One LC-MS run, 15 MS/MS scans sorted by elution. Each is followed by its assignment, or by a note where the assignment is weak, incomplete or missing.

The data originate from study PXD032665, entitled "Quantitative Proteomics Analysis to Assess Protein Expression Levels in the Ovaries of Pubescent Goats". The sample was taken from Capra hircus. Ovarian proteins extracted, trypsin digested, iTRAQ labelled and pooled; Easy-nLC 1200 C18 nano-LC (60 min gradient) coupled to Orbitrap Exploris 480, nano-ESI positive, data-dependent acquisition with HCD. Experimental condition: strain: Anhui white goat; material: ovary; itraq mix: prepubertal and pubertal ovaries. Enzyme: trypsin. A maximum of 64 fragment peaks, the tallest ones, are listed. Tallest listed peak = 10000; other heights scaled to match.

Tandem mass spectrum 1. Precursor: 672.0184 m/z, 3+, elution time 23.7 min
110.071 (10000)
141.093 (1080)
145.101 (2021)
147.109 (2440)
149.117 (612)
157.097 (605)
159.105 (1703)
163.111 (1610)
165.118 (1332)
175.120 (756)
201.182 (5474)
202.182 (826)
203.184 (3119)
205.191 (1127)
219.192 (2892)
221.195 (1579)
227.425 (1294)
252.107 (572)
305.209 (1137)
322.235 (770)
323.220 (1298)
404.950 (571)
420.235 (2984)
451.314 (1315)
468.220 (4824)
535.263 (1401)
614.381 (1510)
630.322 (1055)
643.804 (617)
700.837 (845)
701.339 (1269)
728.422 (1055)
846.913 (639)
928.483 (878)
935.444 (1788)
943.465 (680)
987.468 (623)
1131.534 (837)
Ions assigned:
ion	m/z
y_1	451.314
y_2	614.381
y_3	728.422
b_1	420.235
b_2	535.263
b_5	935.444
b_5(2+)	468.220
b_9(2+)	700.837
H immonium	110.071
b_9(2+) isotope	701.339
Possible sequences:
  [+304.2054]-DDREDITHNYK[+304.2054] [90%]
Calculated monoisotopic mass: 2013.0377 Da
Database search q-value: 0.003

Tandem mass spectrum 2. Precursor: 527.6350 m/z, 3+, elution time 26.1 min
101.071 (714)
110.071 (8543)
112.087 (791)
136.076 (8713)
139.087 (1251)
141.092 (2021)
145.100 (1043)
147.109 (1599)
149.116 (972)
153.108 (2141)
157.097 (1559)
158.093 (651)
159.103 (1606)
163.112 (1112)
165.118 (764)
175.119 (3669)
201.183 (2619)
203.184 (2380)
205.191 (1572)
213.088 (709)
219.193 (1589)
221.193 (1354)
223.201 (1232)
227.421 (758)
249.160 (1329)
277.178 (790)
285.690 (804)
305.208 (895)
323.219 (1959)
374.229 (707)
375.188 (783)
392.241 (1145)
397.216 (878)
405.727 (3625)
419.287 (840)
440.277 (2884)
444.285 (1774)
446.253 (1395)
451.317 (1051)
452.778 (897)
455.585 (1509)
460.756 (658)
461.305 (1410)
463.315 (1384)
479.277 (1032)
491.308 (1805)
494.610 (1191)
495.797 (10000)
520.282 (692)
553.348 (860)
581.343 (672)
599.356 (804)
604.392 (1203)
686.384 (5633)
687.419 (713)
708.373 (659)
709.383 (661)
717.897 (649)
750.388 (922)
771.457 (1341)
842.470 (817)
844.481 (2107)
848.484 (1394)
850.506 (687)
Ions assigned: nothing assigned
Possible sequences: unassigned

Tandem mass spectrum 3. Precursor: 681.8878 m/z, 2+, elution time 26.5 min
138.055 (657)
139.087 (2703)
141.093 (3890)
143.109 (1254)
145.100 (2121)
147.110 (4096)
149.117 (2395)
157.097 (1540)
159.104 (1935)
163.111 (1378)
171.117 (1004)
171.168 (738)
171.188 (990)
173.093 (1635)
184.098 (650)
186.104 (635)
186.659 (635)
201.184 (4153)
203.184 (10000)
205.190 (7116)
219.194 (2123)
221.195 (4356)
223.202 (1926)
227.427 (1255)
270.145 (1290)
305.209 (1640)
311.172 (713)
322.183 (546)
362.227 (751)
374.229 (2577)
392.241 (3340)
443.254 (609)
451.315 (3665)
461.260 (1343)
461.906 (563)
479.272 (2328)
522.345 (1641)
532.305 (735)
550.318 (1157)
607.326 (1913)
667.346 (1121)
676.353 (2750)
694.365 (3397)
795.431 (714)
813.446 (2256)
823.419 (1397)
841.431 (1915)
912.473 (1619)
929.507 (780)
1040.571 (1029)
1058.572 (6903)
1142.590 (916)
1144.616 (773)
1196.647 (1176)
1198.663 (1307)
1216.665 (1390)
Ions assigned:
ion	m/z
y_1	451.315
y_2	522.345
b_1	392.241
b_2	479.272
b_3	550.318
b_4	607.326
b_5	694.365
b_6	841.431
b_7	912.473
b_2-H2O	461.260
b_3-H2O	532.305
b_5-H2O	676.353
b_6-H2O	823.419
tag ion	305.209
Possible sequences:
  [+304.2054]-SSAGSFAK[+304.2054] [90%]
Calculated monoisotopic mass: 1361.7764 Da
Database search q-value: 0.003

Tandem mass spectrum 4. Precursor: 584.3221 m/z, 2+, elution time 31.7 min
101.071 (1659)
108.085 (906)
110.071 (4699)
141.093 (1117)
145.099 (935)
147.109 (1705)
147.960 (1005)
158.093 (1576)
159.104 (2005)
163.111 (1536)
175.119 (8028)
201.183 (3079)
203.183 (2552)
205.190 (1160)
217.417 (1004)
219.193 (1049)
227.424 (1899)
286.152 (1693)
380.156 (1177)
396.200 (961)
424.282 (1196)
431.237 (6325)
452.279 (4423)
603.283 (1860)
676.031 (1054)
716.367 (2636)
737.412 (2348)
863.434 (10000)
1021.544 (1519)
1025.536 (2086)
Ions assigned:
ion	m/z
y_1	175.119
y_3	431.237
y_5	603.283
y_6	716.367
b_1	452.279
b_4	737.412
y_1-NH3	158.093
y_2-NH3	286.152
a_1	424.282
Q immonium	101.071
Possible sequences:
  [+304.2054]-FLGDQQR [60%]

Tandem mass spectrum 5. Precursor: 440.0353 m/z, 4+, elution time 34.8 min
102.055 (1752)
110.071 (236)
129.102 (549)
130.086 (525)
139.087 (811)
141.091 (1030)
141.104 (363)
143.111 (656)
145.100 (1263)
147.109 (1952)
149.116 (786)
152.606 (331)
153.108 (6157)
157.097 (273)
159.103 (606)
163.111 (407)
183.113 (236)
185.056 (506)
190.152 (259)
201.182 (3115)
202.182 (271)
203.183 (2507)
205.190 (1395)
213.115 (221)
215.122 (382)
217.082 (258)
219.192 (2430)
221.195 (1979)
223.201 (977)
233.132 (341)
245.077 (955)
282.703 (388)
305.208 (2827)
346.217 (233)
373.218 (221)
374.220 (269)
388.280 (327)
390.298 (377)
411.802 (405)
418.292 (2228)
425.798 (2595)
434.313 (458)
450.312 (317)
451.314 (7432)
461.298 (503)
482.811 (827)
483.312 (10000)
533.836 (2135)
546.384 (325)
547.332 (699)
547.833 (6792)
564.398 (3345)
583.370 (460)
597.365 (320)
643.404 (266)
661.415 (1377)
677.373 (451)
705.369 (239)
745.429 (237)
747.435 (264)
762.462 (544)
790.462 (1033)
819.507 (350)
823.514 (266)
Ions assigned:
ion	m/z
y_1	451.314
y_2	564.398
y_2(2+)	282.703
b_1	418.292
b_2(2+)	425.798
b_3(2+)	483.312
b_4(2+)	547.833
b_5(2+)	597.365
y_2-H2O	546.384
y_6-H2O(2+)	661.415
a_1	390.298
internal DE	245.077
internal K[+304.2054]DE	677.373
E immonium	102.055
tag ion	305.208
Possible sequences:
  [+304.2054]-LK[+304.2054]DEVLK[+304.2054] [90%]
Calculated monoisotopic mass: 1756.1226 Da
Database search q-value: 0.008

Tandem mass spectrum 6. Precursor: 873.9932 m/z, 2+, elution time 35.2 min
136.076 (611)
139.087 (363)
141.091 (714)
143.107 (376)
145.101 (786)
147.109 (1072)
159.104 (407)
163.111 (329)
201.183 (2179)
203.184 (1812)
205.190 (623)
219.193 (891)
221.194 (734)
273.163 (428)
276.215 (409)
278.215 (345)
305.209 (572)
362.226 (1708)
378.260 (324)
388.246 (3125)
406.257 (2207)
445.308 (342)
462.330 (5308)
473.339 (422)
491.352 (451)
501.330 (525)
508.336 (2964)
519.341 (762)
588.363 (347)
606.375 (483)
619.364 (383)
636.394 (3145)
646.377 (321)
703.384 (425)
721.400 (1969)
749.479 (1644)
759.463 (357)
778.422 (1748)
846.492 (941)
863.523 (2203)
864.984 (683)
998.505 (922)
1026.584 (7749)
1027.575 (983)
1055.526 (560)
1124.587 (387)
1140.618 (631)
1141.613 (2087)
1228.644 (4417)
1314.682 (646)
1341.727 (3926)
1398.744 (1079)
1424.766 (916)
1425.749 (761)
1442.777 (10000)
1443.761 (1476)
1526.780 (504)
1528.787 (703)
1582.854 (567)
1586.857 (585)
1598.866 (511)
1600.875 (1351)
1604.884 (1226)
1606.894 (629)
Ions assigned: nothing assigned
Possible sequences: unknown

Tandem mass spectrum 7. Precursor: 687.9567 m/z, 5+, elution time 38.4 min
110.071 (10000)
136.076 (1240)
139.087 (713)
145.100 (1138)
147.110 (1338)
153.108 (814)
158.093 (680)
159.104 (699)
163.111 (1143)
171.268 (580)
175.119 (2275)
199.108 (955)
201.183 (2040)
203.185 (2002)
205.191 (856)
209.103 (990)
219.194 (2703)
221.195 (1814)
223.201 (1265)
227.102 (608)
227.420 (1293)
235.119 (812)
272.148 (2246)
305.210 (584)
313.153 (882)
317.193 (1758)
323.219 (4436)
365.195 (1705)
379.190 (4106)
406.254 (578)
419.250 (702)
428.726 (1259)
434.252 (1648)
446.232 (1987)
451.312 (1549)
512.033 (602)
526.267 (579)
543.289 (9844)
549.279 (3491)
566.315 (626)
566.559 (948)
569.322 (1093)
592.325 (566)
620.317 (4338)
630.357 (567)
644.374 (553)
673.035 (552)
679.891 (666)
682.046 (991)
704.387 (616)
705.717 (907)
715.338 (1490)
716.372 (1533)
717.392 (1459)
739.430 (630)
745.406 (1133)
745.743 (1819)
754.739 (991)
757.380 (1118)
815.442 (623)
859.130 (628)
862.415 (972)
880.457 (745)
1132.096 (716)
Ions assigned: nothing assigned
Possible sequences: unknown

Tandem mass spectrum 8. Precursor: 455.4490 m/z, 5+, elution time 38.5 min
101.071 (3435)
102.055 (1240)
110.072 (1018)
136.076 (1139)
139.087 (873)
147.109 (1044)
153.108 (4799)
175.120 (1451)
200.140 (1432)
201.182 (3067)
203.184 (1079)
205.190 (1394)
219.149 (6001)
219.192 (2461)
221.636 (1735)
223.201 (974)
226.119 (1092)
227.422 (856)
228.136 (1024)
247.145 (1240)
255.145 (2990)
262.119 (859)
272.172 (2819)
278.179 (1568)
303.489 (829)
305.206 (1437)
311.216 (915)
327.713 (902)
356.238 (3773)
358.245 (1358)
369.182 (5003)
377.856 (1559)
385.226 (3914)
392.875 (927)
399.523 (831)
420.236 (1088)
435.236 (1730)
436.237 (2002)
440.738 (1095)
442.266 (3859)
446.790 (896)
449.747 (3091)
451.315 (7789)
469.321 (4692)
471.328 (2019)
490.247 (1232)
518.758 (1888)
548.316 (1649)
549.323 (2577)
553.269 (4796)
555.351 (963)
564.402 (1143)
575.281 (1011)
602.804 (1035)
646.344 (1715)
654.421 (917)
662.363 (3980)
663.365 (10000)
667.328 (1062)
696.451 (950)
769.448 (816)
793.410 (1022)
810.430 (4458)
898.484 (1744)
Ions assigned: nothing assigned
Possible sequences: no peptide assigned

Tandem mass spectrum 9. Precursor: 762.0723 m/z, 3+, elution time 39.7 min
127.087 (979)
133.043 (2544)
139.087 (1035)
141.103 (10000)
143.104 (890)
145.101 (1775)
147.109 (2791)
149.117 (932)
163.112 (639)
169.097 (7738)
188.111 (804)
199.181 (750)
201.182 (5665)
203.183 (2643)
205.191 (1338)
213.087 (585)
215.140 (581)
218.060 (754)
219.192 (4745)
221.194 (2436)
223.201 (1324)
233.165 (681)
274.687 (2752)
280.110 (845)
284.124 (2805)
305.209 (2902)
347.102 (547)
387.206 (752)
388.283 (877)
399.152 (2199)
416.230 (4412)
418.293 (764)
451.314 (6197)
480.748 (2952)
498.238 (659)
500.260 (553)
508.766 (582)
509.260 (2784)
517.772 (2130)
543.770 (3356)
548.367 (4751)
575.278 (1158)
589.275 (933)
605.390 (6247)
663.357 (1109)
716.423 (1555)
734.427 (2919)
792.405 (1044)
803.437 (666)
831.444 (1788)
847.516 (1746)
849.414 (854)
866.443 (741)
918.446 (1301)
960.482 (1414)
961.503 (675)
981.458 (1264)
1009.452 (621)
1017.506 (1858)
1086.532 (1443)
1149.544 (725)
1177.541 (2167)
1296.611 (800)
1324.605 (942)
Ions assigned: nothing assigned
Possible sequences: no peptide assigned

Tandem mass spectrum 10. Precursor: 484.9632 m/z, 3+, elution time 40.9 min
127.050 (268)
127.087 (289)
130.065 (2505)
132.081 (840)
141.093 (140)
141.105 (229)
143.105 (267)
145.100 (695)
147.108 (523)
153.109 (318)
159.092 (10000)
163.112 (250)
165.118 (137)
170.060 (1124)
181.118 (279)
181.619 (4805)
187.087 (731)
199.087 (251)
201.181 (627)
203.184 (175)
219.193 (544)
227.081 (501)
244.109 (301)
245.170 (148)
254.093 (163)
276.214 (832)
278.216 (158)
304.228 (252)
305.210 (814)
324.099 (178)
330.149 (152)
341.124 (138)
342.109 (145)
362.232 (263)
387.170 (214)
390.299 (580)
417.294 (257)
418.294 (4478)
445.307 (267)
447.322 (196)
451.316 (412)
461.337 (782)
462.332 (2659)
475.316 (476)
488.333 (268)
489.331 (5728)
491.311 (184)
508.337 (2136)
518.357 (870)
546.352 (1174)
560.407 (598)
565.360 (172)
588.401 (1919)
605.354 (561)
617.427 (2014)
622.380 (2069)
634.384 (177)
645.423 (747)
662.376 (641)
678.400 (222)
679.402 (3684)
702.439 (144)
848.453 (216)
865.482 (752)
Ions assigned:
ion	m/z
y_1	451.316
y_2	508.337
y_3	565.360
y_4	622.380
y_5	679.402
b_2	489.331
y_2-NH3	491.311
y_4-NH3	605.354
y_5-NH3	662.376
a_2	461.337
tag ion	305.210
Possible sequences:
  [+304.2054]-ALERGGGGK[+304.2054] [85%]
Calculated monoisotopic mass: 1451.8670 Da
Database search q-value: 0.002

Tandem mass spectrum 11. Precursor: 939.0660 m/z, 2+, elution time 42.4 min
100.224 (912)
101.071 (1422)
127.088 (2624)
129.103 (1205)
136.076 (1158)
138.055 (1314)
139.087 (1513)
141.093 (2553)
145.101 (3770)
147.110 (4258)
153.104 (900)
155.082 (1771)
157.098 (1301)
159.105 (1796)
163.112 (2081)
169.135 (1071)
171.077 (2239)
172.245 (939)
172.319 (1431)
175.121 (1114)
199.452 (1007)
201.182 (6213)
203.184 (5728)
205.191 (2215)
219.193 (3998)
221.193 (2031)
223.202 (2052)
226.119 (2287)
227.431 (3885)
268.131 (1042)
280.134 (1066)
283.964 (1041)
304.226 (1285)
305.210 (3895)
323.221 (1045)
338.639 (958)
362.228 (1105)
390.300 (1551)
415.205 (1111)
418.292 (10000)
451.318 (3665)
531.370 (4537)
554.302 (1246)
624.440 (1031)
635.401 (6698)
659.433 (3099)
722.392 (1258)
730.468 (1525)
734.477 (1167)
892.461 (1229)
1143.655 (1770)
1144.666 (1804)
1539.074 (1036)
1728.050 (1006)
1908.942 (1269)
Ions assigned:
ion	m/z
y_1	451.318
y_3	635.401
b_1	418.292
b_2	531.370
b_3	659.433
b_4	730.468
b_8	1143.655
a_1	390.300
Q immonium	101.071
tag ion	305.210
b_8 isotope	1144.666
Possible sequences:
  [+304.2054]-LLQAQGVEVPSK[+304.2054] [80%]

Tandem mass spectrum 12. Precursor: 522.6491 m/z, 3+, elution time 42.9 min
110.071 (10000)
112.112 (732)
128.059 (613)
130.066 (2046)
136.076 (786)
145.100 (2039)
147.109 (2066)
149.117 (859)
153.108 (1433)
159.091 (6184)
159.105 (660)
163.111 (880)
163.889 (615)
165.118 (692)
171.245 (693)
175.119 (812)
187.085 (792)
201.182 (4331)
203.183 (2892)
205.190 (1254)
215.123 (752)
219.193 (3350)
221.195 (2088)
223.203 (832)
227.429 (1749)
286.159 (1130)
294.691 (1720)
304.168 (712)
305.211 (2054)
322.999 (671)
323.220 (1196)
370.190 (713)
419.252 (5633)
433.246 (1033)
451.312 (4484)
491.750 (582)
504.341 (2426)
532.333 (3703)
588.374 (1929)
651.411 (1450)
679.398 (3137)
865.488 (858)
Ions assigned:
ion	m/z
y_1	451.312
y_2	588.374
y_2(2+)	294.691
b_1	419.252
b_2	532.333
b_3	679.398
b_4	865.488
a_2	504.341
a_3	651.411
H immonium	110.071
W immonium	159.091
tag ion	305.211
Possible sequences:
  [+304.2054]-NLFWIHK[+304.2054] [85%]
Calculated monoisotopic mass: 1564.9339 Da
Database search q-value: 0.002

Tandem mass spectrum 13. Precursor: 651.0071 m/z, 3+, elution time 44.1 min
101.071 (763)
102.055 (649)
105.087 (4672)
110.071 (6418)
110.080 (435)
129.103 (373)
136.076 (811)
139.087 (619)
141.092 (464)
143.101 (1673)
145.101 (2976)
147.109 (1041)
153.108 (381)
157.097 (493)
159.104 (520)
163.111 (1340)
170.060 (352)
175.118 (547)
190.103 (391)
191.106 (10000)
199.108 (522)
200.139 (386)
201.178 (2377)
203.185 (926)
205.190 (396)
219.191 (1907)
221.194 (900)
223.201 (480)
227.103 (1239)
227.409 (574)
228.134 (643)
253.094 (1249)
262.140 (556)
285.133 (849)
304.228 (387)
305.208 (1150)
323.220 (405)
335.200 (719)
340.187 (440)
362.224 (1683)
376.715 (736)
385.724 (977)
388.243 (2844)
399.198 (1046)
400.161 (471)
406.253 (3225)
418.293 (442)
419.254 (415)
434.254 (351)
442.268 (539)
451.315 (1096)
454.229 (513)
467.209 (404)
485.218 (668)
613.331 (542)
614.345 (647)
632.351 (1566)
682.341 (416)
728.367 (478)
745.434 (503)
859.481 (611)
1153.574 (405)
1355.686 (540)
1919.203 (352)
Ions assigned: nothing assigned
Possible sequences: none found

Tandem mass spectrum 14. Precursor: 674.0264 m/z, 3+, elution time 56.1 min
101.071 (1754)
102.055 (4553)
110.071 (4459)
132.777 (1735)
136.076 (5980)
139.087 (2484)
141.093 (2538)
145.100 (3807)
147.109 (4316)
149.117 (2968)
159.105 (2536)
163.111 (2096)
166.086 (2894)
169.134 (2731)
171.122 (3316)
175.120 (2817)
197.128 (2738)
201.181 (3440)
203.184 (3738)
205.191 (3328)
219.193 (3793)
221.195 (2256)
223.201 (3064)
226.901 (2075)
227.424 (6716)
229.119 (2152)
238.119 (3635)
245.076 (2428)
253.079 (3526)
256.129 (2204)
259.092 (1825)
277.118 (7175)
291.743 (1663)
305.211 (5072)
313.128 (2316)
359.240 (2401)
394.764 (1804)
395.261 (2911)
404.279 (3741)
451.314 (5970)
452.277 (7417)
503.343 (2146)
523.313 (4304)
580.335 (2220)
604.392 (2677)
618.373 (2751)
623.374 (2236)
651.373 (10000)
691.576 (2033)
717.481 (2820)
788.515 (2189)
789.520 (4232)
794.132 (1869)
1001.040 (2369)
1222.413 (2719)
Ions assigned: nothing assigned
Possible sequences: no confident match

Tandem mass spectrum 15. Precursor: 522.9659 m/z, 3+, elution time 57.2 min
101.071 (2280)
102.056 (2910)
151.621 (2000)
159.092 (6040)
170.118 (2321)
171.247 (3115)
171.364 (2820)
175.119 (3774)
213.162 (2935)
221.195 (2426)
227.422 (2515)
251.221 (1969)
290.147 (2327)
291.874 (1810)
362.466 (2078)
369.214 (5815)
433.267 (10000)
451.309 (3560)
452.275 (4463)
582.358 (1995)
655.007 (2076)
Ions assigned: nothing assigned
Possible sequences: no peptide assigned